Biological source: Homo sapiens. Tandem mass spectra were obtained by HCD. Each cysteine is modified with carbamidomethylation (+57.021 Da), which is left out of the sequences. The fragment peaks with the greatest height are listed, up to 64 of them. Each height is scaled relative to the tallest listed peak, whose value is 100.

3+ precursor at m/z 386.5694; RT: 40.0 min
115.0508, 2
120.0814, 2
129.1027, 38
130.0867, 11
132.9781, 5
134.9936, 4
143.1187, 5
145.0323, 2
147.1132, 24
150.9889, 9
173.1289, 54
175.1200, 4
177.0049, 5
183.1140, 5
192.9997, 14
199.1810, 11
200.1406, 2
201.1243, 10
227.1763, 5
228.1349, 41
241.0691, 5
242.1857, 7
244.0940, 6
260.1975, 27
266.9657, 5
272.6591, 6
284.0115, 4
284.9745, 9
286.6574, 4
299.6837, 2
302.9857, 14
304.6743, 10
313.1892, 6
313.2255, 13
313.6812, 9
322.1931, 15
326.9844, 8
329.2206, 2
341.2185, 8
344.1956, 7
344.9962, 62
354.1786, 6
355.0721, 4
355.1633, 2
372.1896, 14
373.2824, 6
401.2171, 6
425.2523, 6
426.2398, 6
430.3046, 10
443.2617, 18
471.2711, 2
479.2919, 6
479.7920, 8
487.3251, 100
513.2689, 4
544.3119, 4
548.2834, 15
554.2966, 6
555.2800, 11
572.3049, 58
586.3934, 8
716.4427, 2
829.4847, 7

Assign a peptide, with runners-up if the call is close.
- SLKNEVGGLIK (0.99)

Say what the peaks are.
147.1132 = y1+; 260.1975 = y2+; 373.2824 = y3+; 430.3046 = y4+; 487.3251 = y5+; 586.3934 = y6+; 829.4847 = y8+; 479.2919 = y9++; 201.1243 = b2+; 329.2206 = b3+; 443.2617 = b4+; 572.3049 = b5+; 286.6574 = b5++; 129.1027 = y1-H2O+; 130.0867 = y1-NH3+; 242.1857 = y2-H2O+; 183.1140 = b2-H2O+; 425.2523 = b4-H2O+; 426.2398 = b4-NH3+; 554.2966 = b5-H2O+; 555.2800 = b5-NH3+; 173.1289 = a2+; 544.3119 = a5+; 115.0508 = int. GG; 199.1810 = int. LI-CO; 227.1763 = int. LI; 228.1349 = int. GGL; 244.0940 = int. NE; 341.2185 = int. GGLI; 354.1786 = int. KNE-H2O; 372.1896 = int. KNE

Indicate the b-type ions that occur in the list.
b2, b3, b4 and b5.

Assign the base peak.
That's y5+ at m/z 487.3251, in other words the last 5 residues (GGLIK), charge 1+.

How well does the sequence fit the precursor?
Expected m/z 386.5678; deviation +4.1 ppm.